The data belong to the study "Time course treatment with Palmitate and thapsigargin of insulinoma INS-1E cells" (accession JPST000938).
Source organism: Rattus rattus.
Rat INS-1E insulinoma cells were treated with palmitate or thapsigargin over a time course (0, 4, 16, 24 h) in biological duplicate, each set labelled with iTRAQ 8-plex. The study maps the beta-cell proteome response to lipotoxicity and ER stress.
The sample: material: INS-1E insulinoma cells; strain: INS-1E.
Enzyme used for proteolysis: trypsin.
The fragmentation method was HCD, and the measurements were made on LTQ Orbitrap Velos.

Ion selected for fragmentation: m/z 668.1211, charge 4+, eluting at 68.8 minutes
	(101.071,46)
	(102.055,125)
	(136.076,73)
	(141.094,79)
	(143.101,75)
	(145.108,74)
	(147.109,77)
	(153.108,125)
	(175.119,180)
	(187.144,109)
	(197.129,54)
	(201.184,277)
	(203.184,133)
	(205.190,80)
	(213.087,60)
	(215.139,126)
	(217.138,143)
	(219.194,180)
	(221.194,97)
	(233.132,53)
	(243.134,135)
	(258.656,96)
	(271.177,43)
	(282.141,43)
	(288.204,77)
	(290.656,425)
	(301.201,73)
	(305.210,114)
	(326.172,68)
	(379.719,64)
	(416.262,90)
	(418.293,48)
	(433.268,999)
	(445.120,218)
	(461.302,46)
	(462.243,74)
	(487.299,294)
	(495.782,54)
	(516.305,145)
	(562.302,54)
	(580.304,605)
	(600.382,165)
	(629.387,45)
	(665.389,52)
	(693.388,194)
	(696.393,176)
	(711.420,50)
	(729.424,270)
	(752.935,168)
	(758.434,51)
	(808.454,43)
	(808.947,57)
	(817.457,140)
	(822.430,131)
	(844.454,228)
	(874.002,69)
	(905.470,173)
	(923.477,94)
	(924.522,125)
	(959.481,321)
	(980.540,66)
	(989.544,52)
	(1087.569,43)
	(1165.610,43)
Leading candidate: [iTRAQ8plex]-QM[Oxidation]LETLELK[iTRAQ8plex]DDEIAQLR [firm, 99%]
Molecular formula: C101[13C]14H197N29[15N]2O38S | Theoretical neutral mass: 2668.4567 Da | Intensity explained: 67% | Cleavages seen: 16 of 16 | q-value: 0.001 | From protein: Golgin subfamily A member 4 (Golga4, Q5U4E6) | Neutral mass: 2668.455 Da
Fragment ions:
- 101.071: Q immonium
- 102.055: E immonium
- 175.119: y(1)
- 187.144: TL-CO internal
- 197.129: TL-H2O internal
- 215.139: TL internal
- 243.134: LE internal
- 271.177: y(2)-NH3
- 288.204: y(2)
- 305.210: intact tag
- 416.262: y(3)
- 433.268: b(1)
- 487.299: y(4)
- 516.305: b(2)-CH4SO
- 562.302: b(2)-H2O
- 580.304: b(2)
- 600.382: y(5)
- 629.387: b(3)-CH4SO
- 665.389: a(3)
- 693.388: b(3)
- 696.393: y(9) 2+
- 711.420: y(6)-H2O
- 729.424: y(6)
- 752.935: y(10) 2+
- 758.434: b(4)-CH4SO
- 808.454: y(11)-H2O 2+
- 808.947: y(11)-NH3 2+
- 817.457: y(11) 2+
- 822.430: b(4)
- 844.454: y(7)
- 874.002: y(12) 2+
- 905.470: b(5)-H2O
- 923.477: b(5)
- 924.522: y(13) 2+
- 959.481: y(8)
- 980.540: y(14)-NH3 2+
- 1165.610: b(7)